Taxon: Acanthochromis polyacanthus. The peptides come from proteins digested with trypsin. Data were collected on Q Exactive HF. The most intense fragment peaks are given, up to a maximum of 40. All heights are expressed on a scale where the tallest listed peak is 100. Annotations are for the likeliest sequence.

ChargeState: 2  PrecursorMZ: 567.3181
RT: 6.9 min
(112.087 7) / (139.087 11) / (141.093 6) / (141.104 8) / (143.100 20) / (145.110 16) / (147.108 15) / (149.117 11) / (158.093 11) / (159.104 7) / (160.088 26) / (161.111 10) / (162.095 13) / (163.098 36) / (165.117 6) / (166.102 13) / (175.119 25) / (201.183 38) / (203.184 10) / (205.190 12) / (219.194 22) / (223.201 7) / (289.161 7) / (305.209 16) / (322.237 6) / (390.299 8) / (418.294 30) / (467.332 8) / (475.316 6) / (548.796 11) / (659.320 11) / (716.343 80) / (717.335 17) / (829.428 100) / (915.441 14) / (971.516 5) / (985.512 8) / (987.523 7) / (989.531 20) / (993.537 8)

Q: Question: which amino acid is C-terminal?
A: R (arginine).

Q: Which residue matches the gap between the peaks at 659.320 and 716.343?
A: Delta = 57.023; match: glycine (G) (residue mass 57.021).

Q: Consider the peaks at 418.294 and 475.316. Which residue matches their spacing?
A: Observed 57.022, residue mass 57.021, matched to glycine (G).

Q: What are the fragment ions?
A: 175.119 [y1 +R], 289.161 [y3 +GG], 659.320 [y7], 716.343 [y8 +G], 418.294 [b1 +[+304.2054]-I], 475.316 [b2 +G], 158.093 [y1-NH3], 390.299 [a1], 112.087 [imm. R-NH3]

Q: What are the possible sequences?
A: [+304.2054]-IGGGQQGGR
Chance of being right: 98%
Not ruled out: -

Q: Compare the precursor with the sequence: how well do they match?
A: The calculated m/z comes out at 567.3201, for an error of -3.5 ppm.

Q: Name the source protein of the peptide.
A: Myelin expression factor 2 (A0A3Q1G1Z3), residues 171 to 179; the same sequence is also encoded elsewhere (other genes: 1).

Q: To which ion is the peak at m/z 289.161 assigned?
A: m/z 289.161 represents y3, namely the last 3 residues (GGR), charge 1+.

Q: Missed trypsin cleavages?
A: Missed cleavages: none.